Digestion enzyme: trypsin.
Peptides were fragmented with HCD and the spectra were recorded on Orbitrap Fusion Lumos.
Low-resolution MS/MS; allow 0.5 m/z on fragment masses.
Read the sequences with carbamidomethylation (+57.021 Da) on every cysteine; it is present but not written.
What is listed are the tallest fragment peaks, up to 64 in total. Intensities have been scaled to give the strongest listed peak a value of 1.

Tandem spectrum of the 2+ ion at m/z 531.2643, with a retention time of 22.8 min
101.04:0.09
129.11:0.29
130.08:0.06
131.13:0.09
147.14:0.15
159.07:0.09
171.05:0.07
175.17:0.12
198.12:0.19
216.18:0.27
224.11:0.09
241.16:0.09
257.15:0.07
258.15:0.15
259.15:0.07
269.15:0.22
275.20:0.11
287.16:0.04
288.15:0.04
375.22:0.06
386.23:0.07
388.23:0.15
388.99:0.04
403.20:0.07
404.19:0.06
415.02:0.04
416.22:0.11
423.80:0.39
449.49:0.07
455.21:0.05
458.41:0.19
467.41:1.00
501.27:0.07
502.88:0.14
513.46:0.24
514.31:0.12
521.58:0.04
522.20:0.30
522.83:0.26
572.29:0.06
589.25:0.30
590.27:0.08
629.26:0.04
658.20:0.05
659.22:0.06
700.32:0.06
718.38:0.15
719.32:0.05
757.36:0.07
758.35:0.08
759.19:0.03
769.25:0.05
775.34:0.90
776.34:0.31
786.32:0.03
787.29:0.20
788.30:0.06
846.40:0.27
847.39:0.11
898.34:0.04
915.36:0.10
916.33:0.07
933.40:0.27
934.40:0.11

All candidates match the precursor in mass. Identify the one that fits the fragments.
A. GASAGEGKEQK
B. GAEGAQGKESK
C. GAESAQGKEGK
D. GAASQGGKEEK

Final answer: A, GASAGEGKEQK. A count of matched b and y ions gives 19 for A, 12 for B, 11 for C and 13 for D.

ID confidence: high, 99%
Fragment ions: 101.04 -> a2, 129.11 -> b2 or y1-H2O, 147.14 -> y1, 198.12 -> b3-H2O, 216.18 -> b3, 257.15 -> y2-H2O, 258.15 -> y2-NH3, 269.15 -> b4-H2O, 275.20 -> y2, 287.16 -> b4, 386.23 -> y3-H2O, 388.23 -> y7 2+, 404.19 -> y3, 423.80 -> y8 2+, 455.21 -> b6-H2O, 458.41 -> b10 2+ or y9-H2O 2+, 467.41 -> y9 2+, 502.88 -> y10 2+, 522.20 -> precursor-H2O 2+, 572.29 -> y5-NH3, 589.25 -> y5, 590.27 -> y5 isotope, 658.20 -> b8, 700.32 -> y6-H2O, 718.38 -> y6, 719.32 -> y6 isotope, 757.36 -> y7-H2O, 758.35 -> y7-NH3, 759.19 -> y7-NH3 isotope, 769.25 -> b9-H2O, 775.34 -> y7, 776.34 -> y7 isotope, 787.29 -> b9, 788.30 -> b9 isotope, 846.40 -> y8, 847.39 -> y8 isotope, 898.34 -> b10-NH3, 915.36 -> b10, 933.40 -> y9, 934.40 -> y9 isotope